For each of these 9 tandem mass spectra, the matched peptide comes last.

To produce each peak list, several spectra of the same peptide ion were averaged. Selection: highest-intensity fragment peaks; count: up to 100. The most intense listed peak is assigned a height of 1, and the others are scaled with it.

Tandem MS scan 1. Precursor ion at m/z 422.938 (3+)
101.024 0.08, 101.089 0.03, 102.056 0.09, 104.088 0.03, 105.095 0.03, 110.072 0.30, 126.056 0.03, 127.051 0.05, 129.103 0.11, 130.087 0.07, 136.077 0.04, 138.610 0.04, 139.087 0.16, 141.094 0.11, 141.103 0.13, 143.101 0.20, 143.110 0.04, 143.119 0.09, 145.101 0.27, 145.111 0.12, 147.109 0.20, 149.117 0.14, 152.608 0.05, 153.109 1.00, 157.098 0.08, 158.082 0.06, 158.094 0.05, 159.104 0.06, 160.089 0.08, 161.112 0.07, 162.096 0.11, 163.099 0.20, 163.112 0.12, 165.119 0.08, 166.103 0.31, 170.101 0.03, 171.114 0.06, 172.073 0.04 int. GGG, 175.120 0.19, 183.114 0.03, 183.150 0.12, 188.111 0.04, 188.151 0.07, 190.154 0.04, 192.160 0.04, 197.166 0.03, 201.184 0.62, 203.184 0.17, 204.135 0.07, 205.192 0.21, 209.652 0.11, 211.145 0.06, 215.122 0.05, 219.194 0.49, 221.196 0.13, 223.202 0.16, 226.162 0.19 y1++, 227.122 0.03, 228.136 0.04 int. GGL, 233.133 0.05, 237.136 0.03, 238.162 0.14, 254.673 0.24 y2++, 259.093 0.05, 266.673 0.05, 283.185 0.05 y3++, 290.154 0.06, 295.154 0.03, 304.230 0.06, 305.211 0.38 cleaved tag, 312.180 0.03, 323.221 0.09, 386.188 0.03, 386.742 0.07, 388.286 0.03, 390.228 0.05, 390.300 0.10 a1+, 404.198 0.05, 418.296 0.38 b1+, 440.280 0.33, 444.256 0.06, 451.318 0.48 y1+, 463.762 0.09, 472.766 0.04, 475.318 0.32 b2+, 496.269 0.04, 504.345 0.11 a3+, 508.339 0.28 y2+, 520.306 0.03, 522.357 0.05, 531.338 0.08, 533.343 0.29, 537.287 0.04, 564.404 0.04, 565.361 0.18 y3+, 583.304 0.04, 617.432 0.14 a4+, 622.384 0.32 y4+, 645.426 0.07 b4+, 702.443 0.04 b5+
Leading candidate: [iTRAQ8plex]-LGGLGGGK[iTRAQ8plex] (prob. 99%)
Bond coverage: 6 of 7
Protein match: Modulator of FtsH protease HflK (hflK, P0ABC7)
Species: Escherichia coli

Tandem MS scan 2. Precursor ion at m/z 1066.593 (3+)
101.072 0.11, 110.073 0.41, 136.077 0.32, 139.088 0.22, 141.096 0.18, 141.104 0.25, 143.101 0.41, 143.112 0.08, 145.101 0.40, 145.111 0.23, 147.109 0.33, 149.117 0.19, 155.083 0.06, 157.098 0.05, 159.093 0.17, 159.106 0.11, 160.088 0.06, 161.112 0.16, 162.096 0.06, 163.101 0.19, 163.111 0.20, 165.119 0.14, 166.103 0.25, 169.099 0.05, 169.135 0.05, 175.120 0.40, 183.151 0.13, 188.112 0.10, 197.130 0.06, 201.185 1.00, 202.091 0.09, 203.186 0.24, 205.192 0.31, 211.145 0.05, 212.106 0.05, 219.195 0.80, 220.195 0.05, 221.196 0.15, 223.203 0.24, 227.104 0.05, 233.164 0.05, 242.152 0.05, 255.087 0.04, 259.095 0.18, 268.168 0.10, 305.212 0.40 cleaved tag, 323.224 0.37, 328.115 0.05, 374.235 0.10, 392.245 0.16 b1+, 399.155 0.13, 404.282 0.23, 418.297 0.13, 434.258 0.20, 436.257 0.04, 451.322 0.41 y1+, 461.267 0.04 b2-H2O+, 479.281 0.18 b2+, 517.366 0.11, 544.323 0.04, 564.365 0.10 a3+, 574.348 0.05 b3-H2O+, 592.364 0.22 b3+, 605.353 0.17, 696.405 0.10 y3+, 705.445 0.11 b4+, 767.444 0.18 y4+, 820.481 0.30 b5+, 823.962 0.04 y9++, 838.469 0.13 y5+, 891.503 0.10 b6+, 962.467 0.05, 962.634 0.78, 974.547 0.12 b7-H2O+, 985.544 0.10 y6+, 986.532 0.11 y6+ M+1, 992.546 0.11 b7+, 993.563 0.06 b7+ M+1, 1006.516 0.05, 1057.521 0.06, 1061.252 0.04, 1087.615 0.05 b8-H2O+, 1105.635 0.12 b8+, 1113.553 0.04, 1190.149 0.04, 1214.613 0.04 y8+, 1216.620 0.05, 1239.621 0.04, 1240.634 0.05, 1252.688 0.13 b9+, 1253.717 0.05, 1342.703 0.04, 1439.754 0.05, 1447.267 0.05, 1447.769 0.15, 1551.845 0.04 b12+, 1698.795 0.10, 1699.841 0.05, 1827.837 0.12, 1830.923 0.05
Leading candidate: [iTRAQ8plex]-SSILDATIFLADK[iTRAQ8plex]NDFAAMNK[iTRAQ8plex] (prob. 99%)
Bond coverage: 16 of 20
Protein match: RutC family protein YoaB (yoaB, P0AEB7)
Species: Escherichia coli

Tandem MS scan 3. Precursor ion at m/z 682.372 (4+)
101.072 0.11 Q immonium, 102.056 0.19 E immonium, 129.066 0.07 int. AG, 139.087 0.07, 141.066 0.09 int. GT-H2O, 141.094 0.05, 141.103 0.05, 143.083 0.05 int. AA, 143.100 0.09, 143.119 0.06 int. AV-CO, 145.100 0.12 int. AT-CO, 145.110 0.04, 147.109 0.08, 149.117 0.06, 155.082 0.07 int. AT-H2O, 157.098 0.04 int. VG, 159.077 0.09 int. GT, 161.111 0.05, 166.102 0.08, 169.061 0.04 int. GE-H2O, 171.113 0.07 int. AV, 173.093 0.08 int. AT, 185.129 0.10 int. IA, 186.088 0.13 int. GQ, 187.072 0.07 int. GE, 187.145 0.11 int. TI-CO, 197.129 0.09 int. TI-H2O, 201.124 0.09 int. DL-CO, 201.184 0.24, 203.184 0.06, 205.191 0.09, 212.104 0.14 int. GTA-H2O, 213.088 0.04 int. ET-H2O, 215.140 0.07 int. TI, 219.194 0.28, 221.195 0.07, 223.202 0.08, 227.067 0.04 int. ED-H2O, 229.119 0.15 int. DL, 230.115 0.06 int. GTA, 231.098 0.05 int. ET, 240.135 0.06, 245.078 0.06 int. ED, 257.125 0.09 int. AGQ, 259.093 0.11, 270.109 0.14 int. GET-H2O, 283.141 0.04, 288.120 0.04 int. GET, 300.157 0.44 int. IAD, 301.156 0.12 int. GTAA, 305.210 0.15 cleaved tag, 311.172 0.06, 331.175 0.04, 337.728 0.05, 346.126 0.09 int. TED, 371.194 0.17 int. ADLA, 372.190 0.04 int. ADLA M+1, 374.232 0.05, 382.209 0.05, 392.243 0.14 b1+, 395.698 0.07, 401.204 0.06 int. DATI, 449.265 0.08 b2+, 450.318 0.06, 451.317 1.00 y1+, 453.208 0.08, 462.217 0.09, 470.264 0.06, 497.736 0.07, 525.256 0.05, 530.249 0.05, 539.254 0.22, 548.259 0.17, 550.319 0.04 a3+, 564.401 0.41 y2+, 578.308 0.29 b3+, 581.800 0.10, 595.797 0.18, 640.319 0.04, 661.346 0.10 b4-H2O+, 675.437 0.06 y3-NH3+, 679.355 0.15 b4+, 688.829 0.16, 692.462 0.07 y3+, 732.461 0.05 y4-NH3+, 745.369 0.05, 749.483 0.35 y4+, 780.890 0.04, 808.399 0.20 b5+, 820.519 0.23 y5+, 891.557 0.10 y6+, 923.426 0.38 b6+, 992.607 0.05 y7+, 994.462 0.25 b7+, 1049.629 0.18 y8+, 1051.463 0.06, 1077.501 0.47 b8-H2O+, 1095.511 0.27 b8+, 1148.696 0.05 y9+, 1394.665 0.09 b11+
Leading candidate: [iTRAQ8plex]-SGETEDATIADLAVGTAAGQIK[iTRAQ8plex] (prob. 99%)
Bond coverage: 18 of 21
Protein match: Enolase (eno, P0A6P9)
Species: Escherichia coli

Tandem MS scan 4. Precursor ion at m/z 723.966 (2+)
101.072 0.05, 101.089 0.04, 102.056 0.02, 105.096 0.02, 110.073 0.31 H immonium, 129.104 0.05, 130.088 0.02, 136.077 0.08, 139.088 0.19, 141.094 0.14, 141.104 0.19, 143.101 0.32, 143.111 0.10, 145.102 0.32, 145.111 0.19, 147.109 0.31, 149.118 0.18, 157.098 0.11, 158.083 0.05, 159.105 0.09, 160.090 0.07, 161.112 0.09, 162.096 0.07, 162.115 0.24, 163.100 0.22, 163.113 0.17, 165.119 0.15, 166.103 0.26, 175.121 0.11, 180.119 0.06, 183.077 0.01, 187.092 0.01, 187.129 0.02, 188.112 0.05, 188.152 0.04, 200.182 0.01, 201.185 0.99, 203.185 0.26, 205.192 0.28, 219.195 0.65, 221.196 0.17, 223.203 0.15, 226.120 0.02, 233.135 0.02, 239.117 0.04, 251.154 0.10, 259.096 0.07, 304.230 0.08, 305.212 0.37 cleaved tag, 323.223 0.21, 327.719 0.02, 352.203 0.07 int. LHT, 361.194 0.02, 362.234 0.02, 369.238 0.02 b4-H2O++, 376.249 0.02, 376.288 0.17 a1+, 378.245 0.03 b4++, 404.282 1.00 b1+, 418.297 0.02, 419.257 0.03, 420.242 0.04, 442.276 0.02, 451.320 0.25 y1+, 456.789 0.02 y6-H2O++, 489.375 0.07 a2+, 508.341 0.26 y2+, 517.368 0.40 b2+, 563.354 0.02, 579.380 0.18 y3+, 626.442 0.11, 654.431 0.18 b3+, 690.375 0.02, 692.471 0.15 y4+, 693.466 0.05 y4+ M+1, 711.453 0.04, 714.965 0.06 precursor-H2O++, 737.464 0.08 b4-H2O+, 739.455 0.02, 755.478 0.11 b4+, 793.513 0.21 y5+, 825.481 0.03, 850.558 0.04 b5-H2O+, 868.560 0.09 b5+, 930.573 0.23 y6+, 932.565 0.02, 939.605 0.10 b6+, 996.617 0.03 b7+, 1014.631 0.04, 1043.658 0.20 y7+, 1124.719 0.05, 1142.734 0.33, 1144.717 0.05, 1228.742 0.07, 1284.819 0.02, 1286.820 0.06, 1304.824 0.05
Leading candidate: [iTRAQ8plex]-VLHTLAGK[iTRAQ8plex] (prob. 99%)
Bond coverage: 7 of 7
Protein match: Bifunctional protein GlmU (glmU, P0ACC7)
Species: Escherichia coli

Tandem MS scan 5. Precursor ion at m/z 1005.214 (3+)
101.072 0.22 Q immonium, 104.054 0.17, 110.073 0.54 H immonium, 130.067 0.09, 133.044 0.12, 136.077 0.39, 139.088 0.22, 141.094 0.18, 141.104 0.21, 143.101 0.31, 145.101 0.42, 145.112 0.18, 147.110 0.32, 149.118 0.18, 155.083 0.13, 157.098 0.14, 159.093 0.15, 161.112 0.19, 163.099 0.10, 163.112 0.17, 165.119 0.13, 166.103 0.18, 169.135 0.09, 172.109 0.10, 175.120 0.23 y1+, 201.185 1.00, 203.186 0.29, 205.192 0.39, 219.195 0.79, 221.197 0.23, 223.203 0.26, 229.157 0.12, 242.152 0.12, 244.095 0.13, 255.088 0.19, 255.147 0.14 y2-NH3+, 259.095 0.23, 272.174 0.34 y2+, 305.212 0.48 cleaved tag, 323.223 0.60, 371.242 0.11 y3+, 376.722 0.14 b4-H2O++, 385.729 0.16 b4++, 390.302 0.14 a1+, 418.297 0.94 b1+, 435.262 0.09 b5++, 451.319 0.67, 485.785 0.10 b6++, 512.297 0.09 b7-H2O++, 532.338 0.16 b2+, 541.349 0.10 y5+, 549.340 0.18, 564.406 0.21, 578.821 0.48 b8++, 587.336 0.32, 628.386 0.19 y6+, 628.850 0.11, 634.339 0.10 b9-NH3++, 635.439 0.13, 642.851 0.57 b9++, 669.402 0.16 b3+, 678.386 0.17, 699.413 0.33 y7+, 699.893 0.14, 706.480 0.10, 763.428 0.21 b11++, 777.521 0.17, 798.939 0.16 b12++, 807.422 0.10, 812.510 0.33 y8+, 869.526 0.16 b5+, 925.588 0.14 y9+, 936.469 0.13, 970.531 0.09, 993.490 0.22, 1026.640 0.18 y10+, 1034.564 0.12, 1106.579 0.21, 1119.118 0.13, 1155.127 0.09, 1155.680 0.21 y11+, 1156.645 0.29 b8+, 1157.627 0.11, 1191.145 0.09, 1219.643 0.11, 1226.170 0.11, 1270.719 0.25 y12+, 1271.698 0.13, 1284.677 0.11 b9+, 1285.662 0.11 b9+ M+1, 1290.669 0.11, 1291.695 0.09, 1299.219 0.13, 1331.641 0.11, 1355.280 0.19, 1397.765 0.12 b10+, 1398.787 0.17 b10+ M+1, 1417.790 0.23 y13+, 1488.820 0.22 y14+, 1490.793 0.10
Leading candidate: [iTRAQ8plex]-LNHTVTADQLQAFDETILASGIVPR (prob. 99%)
Bond coverage: 22 of 24
Protein match: 2,4-dienoyl-CoA reductase [(2E)-enoyl-CoA-producing] (fadH, P42593)
Species: Escherichia coli

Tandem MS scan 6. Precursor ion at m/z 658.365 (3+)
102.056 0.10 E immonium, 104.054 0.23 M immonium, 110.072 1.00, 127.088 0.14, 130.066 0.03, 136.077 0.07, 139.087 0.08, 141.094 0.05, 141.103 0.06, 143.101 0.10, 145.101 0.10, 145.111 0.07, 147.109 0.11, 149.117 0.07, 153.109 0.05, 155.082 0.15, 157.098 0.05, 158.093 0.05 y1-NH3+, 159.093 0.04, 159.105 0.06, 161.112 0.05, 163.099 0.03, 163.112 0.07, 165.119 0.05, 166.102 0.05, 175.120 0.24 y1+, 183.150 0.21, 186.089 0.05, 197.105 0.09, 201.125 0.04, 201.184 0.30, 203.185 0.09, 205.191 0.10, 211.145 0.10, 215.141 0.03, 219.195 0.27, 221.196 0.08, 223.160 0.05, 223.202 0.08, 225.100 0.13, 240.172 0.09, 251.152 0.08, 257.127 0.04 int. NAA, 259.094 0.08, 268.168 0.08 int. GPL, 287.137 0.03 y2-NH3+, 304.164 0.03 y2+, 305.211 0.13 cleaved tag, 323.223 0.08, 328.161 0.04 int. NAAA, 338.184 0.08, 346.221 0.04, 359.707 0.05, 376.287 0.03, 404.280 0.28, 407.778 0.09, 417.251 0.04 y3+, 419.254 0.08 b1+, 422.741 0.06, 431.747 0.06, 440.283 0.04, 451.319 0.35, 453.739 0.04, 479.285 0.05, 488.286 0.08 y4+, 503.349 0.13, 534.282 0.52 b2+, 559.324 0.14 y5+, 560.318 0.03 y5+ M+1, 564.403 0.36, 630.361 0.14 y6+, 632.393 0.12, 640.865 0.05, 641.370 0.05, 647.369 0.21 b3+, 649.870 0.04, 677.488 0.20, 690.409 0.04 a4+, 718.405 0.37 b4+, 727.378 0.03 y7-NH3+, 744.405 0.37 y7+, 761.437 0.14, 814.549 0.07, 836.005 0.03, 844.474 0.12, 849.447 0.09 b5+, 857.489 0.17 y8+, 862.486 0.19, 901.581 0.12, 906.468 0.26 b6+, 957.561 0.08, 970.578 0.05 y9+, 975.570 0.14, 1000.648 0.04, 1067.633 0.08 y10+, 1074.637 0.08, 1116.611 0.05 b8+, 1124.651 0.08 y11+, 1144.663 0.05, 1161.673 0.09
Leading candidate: [iTRAQ8plex]-NDIAMGPLINAAALER (prob. 99%)
Bond coverage: 15 of 15
Protein match: Lactaldehyde dehydrogenase (aldA, P25553)
Species: Escherichia coli

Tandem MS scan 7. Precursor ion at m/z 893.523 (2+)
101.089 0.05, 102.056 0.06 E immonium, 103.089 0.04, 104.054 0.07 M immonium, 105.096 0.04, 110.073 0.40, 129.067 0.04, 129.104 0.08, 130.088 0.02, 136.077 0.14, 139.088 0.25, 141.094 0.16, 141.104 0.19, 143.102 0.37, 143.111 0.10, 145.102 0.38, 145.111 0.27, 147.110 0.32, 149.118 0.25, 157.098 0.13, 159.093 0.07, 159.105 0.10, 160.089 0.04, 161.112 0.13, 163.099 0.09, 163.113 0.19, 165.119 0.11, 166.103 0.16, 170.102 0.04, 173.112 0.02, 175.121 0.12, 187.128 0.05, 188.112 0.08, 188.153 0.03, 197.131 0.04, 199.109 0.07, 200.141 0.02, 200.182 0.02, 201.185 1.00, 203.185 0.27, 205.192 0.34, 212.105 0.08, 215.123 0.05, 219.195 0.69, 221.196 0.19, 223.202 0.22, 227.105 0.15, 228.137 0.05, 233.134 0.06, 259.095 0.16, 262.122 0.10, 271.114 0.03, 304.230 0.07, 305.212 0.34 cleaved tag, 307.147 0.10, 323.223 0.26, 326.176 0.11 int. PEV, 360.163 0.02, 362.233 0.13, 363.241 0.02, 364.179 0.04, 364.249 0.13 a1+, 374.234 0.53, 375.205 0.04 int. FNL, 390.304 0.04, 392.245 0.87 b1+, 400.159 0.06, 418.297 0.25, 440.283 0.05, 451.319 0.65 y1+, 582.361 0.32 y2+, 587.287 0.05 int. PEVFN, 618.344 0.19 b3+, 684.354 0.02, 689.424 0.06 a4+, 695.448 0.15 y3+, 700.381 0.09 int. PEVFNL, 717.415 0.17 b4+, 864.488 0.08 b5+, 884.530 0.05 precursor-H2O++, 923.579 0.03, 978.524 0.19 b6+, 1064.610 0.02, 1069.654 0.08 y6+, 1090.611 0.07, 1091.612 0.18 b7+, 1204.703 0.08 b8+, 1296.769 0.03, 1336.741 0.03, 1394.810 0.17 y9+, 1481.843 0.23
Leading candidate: [iTRAQ8plex]-SPEVFNLIMK[iTRAQ8plex] (prob. 99%)
Bond coverage: 8 of 9
Protein match: Aldehyde reductase YahK (yahK, P75691)
Species: Escherichia coli

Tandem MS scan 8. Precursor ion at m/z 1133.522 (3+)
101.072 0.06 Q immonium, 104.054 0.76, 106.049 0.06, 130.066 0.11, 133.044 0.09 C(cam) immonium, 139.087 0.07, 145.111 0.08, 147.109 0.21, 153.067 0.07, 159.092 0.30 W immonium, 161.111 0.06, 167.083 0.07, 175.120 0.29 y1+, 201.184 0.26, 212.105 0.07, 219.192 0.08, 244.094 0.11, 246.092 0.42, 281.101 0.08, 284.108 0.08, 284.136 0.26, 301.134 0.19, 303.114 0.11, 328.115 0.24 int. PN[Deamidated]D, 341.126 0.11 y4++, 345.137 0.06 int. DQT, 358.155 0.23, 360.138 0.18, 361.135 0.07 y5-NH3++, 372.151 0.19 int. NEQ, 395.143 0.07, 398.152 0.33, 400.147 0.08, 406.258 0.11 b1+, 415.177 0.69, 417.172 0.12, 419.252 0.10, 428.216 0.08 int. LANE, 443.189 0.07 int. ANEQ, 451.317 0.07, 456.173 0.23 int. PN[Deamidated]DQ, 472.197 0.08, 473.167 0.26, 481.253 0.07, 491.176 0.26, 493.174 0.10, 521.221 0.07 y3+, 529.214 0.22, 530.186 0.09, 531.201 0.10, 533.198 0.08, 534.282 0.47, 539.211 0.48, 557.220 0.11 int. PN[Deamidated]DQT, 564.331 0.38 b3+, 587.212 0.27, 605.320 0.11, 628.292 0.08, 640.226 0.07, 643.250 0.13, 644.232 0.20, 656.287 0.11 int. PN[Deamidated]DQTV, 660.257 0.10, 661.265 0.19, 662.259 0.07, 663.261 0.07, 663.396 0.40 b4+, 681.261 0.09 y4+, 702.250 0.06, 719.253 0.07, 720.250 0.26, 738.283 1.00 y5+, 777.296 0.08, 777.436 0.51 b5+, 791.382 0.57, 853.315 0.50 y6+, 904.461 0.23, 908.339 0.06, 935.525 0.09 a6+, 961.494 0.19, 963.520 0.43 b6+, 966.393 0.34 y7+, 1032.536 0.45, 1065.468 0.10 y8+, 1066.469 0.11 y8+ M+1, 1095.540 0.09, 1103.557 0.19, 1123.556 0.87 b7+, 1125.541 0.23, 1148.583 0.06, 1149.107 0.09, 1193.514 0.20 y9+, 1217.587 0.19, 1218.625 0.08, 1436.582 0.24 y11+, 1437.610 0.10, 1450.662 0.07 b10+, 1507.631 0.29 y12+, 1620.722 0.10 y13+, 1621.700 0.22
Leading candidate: [iTRAQ8plex]-TSAVNWC[Carbamidomethyl]PN[Deamidated]DQTVLANEQVIDGC[Carbamidomethyl]C[Carbamidomethyl]WR (prob. 99%)
Bond coverage: 18 of 25
Protein match: Leucine--tRNA ligase (leuS, P07813)
Species: Escherichia coli

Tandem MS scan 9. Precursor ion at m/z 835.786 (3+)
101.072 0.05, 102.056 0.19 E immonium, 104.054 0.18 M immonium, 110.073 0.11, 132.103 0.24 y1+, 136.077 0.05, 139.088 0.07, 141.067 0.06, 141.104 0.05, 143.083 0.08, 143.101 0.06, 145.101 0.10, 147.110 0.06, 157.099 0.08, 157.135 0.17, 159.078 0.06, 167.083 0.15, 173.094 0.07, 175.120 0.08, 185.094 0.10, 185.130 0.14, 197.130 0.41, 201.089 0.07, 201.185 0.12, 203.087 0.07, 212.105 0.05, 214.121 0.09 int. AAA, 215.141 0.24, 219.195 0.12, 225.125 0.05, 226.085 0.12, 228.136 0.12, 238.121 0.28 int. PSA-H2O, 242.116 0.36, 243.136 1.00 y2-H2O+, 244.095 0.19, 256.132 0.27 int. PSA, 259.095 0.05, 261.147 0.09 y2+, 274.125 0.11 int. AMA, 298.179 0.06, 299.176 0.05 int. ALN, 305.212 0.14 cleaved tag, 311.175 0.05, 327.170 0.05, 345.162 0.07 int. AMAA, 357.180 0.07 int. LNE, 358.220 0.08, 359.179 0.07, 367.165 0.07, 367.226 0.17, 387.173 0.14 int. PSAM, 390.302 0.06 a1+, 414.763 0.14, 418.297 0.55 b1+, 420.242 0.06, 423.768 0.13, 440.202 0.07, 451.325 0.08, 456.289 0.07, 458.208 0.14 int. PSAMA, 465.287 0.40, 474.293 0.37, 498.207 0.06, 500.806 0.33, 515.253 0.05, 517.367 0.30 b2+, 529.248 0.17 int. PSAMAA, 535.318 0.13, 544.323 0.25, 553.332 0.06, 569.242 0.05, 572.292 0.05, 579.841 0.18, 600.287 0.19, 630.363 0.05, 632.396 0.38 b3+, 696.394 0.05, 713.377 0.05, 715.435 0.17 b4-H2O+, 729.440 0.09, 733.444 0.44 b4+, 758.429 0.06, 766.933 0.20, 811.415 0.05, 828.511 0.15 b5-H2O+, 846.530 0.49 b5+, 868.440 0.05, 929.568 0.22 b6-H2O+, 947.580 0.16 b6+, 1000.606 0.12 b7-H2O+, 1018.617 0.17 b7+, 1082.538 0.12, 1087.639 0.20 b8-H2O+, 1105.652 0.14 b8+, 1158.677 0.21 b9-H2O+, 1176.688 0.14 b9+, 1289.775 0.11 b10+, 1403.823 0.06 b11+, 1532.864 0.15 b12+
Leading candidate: [iTRAQ8plex]-IVDTLTASALNEPSAMAAALEL (prob. 99%)
Bond coverage: 14 of 21
Protein match: Malonyl CoA-acyl carrier protein transacylase (fabD, P0AAI9)
Species: Escherichia coli

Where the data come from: Sample source (organism): Escherichia coli. Precursors were fragmented using HCD.